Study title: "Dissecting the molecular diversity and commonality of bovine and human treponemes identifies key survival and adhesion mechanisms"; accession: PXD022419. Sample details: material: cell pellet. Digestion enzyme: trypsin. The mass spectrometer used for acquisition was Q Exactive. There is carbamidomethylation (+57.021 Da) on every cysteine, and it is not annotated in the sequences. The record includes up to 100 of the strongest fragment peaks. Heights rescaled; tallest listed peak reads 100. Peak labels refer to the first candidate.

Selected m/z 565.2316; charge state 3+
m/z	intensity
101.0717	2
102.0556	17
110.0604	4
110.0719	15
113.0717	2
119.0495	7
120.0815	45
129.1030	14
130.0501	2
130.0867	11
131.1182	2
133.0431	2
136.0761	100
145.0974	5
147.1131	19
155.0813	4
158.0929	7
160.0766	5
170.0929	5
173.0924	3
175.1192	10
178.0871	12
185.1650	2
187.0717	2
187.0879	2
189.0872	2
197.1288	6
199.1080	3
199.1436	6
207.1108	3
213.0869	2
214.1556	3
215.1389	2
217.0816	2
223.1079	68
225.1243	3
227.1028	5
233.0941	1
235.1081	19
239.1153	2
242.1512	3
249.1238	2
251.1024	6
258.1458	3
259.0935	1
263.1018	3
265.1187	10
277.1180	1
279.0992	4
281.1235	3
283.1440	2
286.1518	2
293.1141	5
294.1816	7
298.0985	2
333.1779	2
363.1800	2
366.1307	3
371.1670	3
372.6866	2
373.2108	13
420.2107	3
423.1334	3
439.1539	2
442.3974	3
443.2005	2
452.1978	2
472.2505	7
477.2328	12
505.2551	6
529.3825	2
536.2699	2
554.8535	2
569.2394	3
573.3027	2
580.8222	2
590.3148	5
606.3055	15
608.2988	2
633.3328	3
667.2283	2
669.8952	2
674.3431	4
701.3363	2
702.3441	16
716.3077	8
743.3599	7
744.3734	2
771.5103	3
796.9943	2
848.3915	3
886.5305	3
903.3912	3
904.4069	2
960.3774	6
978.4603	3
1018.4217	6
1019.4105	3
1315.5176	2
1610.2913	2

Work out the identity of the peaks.
m/z 101.0717: Imm-Q
m/z 110.0719: Imm-H
m/z 120.0815: Imm-F
m/z 133.0431: Imm-C(cam)
m/z 136.0761: Imm-Y
m/z 158.0929: y1-NH3+
m/z 175.1192: y1+
m/z 223.1079: a2+
m/z 233.0941: b2-H2O+
m/z 235.1081: int DF-CO
m/z 239.1153: int HT
m/z 251.1024: b2+
m/z 263.1018: int DF
m/z 279.0992: int YD
m/z 286.1518: y2-NH3+
m/z 298.0985: int CH
m/z 363.1800: y6-H2O++
m/z 366.1307: b3+
m/z 443.2005: y7-H2O++
m/z 452.1978: y7++
m/z 505.2551: y4+
m/z 606.3055: y5+
m/z 743.3599: y6+
m/z 903.3912: y7+
m/z 1018.4217: y8+

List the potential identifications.
  SYDFYDCHTMAQR | 0.99

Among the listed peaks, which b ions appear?
b2 and b3.